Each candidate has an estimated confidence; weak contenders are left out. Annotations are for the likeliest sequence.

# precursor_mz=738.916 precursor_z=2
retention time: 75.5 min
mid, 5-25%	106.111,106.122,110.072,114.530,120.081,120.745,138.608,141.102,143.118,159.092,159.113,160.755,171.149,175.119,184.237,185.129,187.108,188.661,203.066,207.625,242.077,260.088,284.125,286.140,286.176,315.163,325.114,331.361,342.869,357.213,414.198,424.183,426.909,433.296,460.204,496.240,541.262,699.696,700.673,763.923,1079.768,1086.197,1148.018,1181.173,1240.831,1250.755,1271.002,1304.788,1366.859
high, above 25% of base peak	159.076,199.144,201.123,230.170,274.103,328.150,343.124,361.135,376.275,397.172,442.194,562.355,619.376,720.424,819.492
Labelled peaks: 159.076 b2, 159.092 immonium W, 230.170 whole tag, 242.077 int GDS-H2O, 260.088 int GDS, 274.103 b3, 286.176 int SVV, 343.124 b4-H2O, 357.213 int VVTG, 361.135 b4, 376.275 y1, 442.194 b5-H2O, 460.204 b5, 541.262 b6-H2O, 562.355 y2, 619.376 y3, 720.424 y4, 819.492 y5
Best match: TGDSVVVVTGWK[TMT6plex] - firm, 99%
Matched intensity: 49%; Source protein: Pyruvate kinase (Pyk, O62619)

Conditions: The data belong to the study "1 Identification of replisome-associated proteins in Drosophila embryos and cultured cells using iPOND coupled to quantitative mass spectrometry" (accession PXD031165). Species of origin: Drosophila melanogaster. Sample conditions: material: whole embryos; time: 3-5 h after egg laying (post-MZT); extract: iPOND streptavidin pull-down of EdU-labelled nascent chromatin; multiplexed conditions: EdU pulse and thymidine chase replicates. The digest was prepared with trypsin. Acquired with HCD fragmentation.